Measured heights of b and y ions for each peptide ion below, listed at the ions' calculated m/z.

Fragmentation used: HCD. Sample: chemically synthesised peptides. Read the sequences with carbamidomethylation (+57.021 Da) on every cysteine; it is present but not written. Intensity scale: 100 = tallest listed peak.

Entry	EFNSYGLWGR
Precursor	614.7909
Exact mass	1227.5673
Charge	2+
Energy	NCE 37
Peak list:
#1 175.119, 20.0 "y(1)"
#2 232.140, 27.0 "y(2)"
#3 277.118, 9.0 "b(2)"
#4 391.161, 2.0 "b(3)"
#5 418.220, 38.0 "y(3)"
#6 531.304, 17.0 "y(4)"
#7 588.325, 100.0 "y(5)"
#8 751.389, 44.0 "y(6)"
#9 838.421, 41.0 "y(7)"
#10 952.464, 43.0 "y(8)"
#11 1099.532, 1.0 "y(9)"

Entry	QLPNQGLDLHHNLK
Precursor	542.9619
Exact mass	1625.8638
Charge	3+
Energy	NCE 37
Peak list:
#1 147.113, 60.7 "y(1)"
#2 242.150, 26.8 "b(2)"
#3 260.197, 23.2 "y(2)"
#4 324.682, 26.8 "y(5)²⁺"
#5 339.203, 3.6 "b(3)"
#6 374.240, 44.7 "y(3)"
#7 381.224, 23.2 "y(6)²⁺"
#8 438.738, 10.7 "y(7)²⁺"
#9 495.280, 5.4 "y(8)²⁺"
#10 511.299, 100.0 "y(4)"
#11 523.791, 19.6 "y(9)²⁺"
#12 587.820, 3.6 "y(10)²⁺"
#13 627.323, 19.6 "b(11)²⁺"
#14 644.841, 26.8 "y(11)²⁺"
#15 648.358, 48.2 "y(5)"
#16 693.368, 41.1 "y(12)²⁺"
#17 761.442, 30.3 "y(6)"
#18 876.469, 48.2 "y(7)"
#19 989.553, 14.3 "y(8)"
#20 1046.574, 48.2 "y(9)"
#21 1288.676, 10.7 "y(11)"

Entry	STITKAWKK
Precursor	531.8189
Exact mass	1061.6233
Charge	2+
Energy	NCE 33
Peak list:
#1 147.113, 96.0 "y(1)"
#2 189.087, 34.0 "b(2)"
#3 275.208, 17.0 "y(2)"
#4 381.237, 10.0 "y(6)²⁺"
#5 403.219, 14.0 "b(4)"
#6 437.779, 16.0 "y(7)²⁺"
#7 461.287, 12.0 "y(3)"
#8 488.303, 17.0 "y(8)²⁺"
#9 531.314, 82.0 "b(5)"
#10 532.324, 100.0 "y(4)"
#11 602.351, 23.0 "b(6)"
#12 660.419, 16.0 "y(5)"
#13 761.467, 80.0 "y(6)"
#14 788.430, 17.0 "b(7)"
#15 874.551, 41.0 "y(7)"